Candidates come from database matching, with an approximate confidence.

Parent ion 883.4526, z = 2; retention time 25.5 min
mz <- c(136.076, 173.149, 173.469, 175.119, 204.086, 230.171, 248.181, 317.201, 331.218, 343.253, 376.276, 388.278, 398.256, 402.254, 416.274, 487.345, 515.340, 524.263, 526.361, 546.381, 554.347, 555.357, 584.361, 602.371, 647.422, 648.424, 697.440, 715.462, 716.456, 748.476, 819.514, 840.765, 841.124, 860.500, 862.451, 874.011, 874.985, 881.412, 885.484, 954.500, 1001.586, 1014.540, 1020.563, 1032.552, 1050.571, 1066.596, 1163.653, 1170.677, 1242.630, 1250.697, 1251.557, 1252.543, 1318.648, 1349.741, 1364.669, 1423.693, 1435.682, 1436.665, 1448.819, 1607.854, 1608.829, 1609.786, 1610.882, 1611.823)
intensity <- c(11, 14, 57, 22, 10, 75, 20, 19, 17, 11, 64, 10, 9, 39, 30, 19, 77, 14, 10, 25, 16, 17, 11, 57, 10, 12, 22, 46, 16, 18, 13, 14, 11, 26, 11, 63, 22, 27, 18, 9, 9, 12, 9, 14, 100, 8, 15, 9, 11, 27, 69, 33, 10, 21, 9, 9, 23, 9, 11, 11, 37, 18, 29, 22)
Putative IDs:
1) (tmt)-TALPSADEVEYWR | 98%
Modified residues: a TMT 6/10/11-plex tag on the N-terminus
Chemical formula: C77[13C]4H121N18[15N]O25
Intensity explained: 29%
Backbone bonds with an ion: 7 of 12
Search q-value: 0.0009
Protein: Uncharacterized protein (CHLRE_12g548900v5, A0A2K3D6B3)
Taxon: Chlamydomonas reinhardtii
Stretches of unproven order: P4-D7, V9-E10, Y11-W12
Peaks accounted for: 136.076 is imm Y | 175.119 is y1 | 230.171 is tag ion | 331.218 is b1 | 402.254 is b2 | 487.345 is a3 | 515.340 is b3 | 524.263 is y3 | 881.412 is y6 | 885.484 is b7 | 1014.540 is b8 | 1242.630 is b10 | 1251.557 is y10 | 1364.669 is y11 | 1435.682 is y12

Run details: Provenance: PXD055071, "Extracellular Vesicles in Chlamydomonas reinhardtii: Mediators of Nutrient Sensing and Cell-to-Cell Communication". The sample was prepared from Chlamydomonas reinhardtii. The sample: material: extracellular vesicles from culture medium. Protease: trypsin. These are HCD spectra acquired on Orbitrap Fusion.